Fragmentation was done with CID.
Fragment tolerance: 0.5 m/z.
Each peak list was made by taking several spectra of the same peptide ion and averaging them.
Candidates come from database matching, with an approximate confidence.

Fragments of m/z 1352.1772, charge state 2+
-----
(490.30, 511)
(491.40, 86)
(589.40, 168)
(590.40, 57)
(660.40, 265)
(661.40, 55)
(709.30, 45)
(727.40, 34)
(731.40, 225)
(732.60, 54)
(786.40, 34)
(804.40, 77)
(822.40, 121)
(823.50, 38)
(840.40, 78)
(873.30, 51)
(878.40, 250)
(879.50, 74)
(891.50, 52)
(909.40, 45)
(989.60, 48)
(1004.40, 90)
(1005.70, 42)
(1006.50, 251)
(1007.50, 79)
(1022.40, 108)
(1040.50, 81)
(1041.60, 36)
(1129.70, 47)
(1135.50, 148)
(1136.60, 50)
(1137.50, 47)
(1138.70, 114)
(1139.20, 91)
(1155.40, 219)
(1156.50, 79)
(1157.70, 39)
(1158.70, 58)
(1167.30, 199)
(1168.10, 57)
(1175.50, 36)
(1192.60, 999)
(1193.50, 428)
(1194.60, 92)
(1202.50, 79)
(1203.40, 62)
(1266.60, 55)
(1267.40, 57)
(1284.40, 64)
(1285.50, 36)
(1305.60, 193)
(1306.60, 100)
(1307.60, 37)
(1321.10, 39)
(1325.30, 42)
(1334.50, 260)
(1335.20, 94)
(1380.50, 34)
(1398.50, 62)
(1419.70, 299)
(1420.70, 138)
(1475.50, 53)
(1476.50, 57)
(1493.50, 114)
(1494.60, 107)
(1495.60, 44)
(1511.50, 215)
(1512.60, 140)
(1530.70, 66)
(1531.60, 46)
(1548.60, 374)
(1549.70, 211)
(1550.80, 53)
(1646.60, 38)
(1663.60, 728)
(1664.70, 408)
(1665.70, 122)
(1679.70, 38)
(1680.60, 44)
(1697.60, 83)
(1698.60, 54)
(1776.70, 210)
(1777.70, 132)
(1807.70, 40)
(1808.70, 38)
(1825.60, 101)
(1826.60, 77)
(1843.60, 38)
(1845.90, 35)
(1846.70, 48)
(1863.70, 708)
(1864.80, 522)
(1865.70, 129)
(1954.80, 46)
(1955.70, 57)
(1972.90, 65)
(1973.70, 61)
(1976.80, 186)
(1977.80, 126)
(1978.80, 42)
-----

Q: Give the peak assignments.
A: 490.30: y4+ | 589.40: y5+ | 660.40: y6+ | 731.40: y7+ | 878.40: y8+ | 1006.50: y9+ | 1135.50: y10+ | 1192.60: y11+ | 1305.60: y12+ | 1419.70: y13+ | 1548.60: y14+ | 1663.60: y15+ | 1776.70: y16+ | 1863.70: y17+ | 1976.80: y18+ | 1138.70: y21++ | 1167.30: y22++ | 1202.50: y23++ | 727.40: b8+ | 840.40: b9+ | 1040.50: b11+ | 1155.40: b12+ | 1284.40: b13+ | 1398.50: b14+ | 1511.50: b15+ | 1697.60: b17+ | 1825.60: b18+ | 1972.90: b19+ | 1175.50: y11-NH3+ | 1530.70: y14-H2O+ | 1646.60: y15-NH3+ | 1845.90: y17-H2O+ | 709.30: b8-H2O+ | 822.40: b9-H2O+ | 909.40: b10-H2O+ | 1022.40: b11-H2O+ | 1266.60: b13-H2O+ | 1380.50: b14-H2O+ | 1493.50: b15-H2O+ | 1679.70: b17-H2O+ | 1680.60: b17-NH3+ | 1807.70: b18-H2O+ | 1954.80: b19-H2O+ | 491.40: y4+ 13C | 590.40: y5+ 13C | 661.40: y6+ 13C | 732.60: y7+ 13C | 823.50: b9-H2O+ 13C | 879.50: y8+ 13C | 1007.50: y9+ 13C | 1041.60: b11+ 13C | 1136.60: y10+ 13C | 1156.50: b12+ 13C | 1193.50: y11+ 13C | 1285.50: b13+ 13C | 1306.60: y12+ 13C | 1420.70: y13+ 13C | 1494.60: b15-H2O+ 13C | 1512.60: b15+ 13C | 1549.70: y14+ 13C | 1664.70: y15+ 13C | 1698.60: b17+ 13C | 1777.70: y16+ 13C | 1826.60: b18+ 13C | 1864.80: y17+ 13C | 1955.70: b19-H2O+ 13C | 1977.80: y18+ 13C

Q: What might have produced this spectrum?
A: LGEAGPTTLSIDENIGEQFAAVSIDR - confident

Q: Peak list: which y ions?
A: y4, y5, y6, y7, y8, y9, y10, y11, y12, y13, y14, y15, y16, y17, y18, y21, y22 and y23.

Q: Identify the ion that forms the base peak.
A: What appears at m/z 1192.60 is y11+, namely the last 11 residues (GEQFAAVSIDR), charge 1+.

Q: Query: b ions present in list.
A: b8, b9, b11, b12, b13, b14, b15, b17, b18 and b19.